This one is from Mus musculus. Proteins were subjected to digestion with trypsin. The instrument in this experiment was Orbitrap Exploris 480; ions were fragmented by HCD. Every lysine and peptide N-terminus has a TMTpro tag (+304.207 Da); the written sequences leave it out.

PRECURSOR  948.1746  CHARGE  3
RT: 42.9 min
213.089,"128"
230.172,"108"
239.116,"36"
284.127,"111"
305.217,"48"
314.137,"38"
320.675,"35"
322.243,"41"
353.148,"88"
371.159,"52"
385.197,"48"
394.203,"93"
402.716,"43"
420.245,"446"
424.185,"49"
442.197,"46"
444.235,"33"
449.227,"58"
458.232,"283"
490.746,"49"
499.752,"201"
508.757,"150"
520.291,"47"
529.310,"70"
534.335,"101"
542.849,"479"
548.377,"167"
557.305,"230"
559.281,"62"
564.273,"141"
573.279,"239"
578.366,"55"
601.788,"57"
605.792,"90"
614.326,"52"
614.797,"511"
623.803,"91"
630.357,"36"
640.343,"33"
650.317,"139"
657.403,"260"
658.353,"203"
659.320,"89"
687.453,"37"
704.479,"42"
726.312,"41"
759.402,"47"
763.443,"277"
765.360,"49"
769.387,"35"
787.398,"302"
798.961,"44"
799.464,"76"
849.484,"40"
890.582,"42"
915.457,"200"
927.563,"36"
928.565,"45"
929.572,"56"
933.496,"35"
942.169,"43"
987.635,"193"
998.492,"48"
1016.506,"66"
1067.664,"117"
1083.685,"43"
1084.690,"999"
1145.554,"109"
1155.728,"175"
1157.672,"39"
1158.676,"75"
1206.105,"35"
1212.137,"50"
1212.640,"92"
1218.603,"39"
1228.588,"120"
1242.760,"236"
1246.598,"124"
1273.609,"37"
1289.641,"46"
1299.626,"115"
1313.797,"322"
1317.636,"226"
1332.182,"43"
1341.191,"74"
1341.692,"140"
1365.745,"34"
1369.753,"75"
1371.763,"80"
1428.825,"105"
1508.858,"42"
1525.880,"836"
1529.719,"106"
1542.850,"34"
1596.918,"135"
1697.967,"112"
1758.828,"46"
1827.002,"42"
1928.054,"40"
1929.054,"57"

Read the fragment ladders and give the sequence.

For the precursor at m/z 948.1746 in charge state 3+, the neutral mass is 2841.502 Da.

Reading from the C-terminal end, the y series starts at water plus a proton (19.018):
y2 548.377: +529.359 = possibly K(+304.21) + P
y3 704.479: +156.102 = R
y5 890.582: +186.103 = possibly S + V
y6 987.635: +97.053 = P
y7 1084.690: +97.055 = P
y8 1155.728: +71.038 = A
y9 1242.760: +87.032 = S
y10 1313.797: +71.037 = A
y11 1428.825: +115.028 = D
y12 1525.880: +97.055 = P
y13 1596.918: +71.038 = A
y14 1697.967: +101.049 = T
y15 1827.002: +129.035 = E
y16 1928.054: +101.052 = T
What is left from the last y ion to MH+: 914.46 = unidentified residues

Stepping through the b ions from the N-terminus, beginning from a proton (1.007):
b1 420.245: +419.238 = D with the terminal +304.21
b2 557.305: +137.060 = H
b3 658.353: +101.048 = T
b4 787.398: +129.045 = E
b5 915.457: +128.059 = Q
b6 1016.506: +101.049 = T
b7 1145.554: +129.048 = E
b8 1246.598: +101.044 = T
b9 1317.636: +71.038 = A
b11 1529.719: +212.083 = possibly D + P
b? 1758.828: +229.109 = possibly Q + T

What the steps support is DHTEQTETAPDASAPP[gap 186.103]R[gap 529.359]; they leave the rest open.

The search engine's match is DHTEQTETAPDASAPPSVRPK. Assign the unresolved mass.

The gap of 186.103 is SV, calculated 186.100.
The gap of 529.359 is PK(+304.21), calculated 529.355.
Whole peptide: calculated 2841.475 Da, measured 2841.502.

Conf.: 99%
Fragment annotation: [(213.089, "int. PD"), (239.116, "int. HT"), (284.127, "int. APD"), (305.217, "whole tag"), (320.675, "b3-H2O++"), (371.159, "int. PDAS"), (385.197, "b4-H2O++"), (394.203, "b4++"), (420.245, "b1"), (442.197, "int. PDASA"), (449.227, "b5-H2O++"), (458.232, "b5++"), (499.752, "b6-H2O++"), (508.757, "b6++"), (529.310, "a2"), (534.335, "y7-NH3++"), (542.849, "y7++"), (548.377, "y2"), (557.305, "b2"), (564.273, "b7-H2O++"), (573.279, "b7++"), (578.366, "y8++"), (614.797, "b8-H2O++"), (623.803, "b8++"), (630.357, "a3"), (640.343, "b3-H2O"), (650.317, "b9-H2O++"), (657.403, "y10++"), (658.353, "b3"), (659.320, "b9++"), (687.453, "y3-NH3"), (704.479, "y3"), (759.402, "a4"), (763.443, "y12++"), (765.360, "b11++"), (769.387, "b4-H2O"), (787.398, "b4"), (798.961, "y13++"), (799.464, "y13++ iso1"), (849.484, "y14++"), (890.582, "y5"), (915.457, "b5"), (942.169, "precursor-H2O+++"), (987.635, "y6"), (998.492, "b6-H2O"), (1016.506, "b6"), (1067.664, "y7-NH3"), (1084.690, "y7"), (1145.554, "b7"), (1155.728, "y8"), (1212.137, "y20++"), (1212.640, "y20++ iso1"), (1218.603, "a8"), (1228.588, "b8-H2O"), (1242.760, "y9"), (1246.598, "b8"), (1289.641, "a9"), (1299.626, "b9-H2O"), (1313.797, "y10"), (1317.636, "b9"), (1428.825, "y11"), (1508.858, "y12-NH3"), (1525.880, "y12"), (1529.719, "b11"), (1596.918, "y13"), (1697.967, "y14"), (1758.828, "b14"), (1827.002, "y15"), (1928.054, "y16"), (1929.054, "y16 iso1")]